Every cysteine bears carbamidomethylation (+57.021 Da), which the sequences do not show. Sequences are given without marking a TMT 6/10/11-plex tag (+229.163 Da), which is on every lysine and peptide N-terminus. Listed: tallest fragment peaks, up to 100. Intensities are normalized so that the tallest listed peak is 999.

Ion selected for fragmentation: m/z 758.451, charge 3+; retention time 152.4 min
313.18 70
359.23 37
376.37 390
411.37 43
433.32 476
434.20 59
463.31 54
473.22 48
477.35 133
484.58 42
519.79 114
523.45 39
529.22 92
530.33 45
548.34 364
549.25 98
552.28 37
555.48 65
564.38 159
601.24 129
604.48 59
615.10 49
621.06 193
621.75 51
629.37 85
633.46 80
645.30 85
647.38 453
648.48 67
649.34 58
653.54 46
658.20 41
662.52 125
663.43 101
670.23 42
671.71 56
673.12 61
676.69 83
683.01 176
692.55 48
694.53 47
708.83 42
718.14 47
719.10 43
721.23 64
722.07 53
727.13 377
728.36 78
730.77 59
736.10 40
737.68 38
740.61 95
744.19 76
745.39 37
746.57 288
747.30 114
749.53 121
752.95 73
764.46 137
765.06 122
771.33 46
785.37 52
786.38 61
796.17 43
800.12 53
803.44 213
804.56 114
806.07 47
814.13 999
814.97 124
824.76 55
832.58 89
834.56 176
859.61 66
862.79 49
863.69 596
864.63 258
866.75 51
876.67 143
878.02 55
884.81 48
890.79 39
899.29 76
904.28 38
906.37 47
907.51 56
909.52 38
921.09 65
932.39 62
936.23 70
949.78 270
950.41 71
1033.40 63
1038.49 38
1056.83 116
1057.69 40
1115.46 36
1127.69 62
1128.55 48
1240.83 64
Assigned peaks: y1 376.37, y2 433.32, y3 548.34, y4 647.38, y5 746.57, y6 803.44, y11++ 645.30, b8 1056.83, b9 1127.69, b9++ 564.38, b10 1240.83, b10++ 621.06, b13++ 764.46, b14++ 814.13, b15++ 863.69, b17++ 949.78, y4-H2O 629.37, b11-H2O++ 662.52, b12-H2O++ 727.13, b3 or b8++ 529.22, y2 isotope 434.20, y3 isotope 549.25, y4 isotope 648.48, y6 isotope 804.56, b8 isotope 1057.69, b9 isotope 1128.55
Interpretation: SVLLELTAALTEGVVN(deam)GK
Certainty: 99%
Molecular formula: C96[13C]8H179N21[15N]2O32; Protein: GTPase Era, mitochondrial (ERAL1, O75616); Protein positions: 245-262; Neutral mass: 2272.331 Da

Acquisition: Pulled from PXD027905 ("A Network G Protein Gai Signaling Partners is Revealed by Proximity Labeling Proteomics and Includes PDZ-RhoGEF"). Sampled organism(s): Homo sapiens. The sample was digested using trypsin. The fragmentation method was CID, and the measurements were made on Orbitrap Fusion. Fragments were measured at unit resolution, so match them within 0.5 m/z.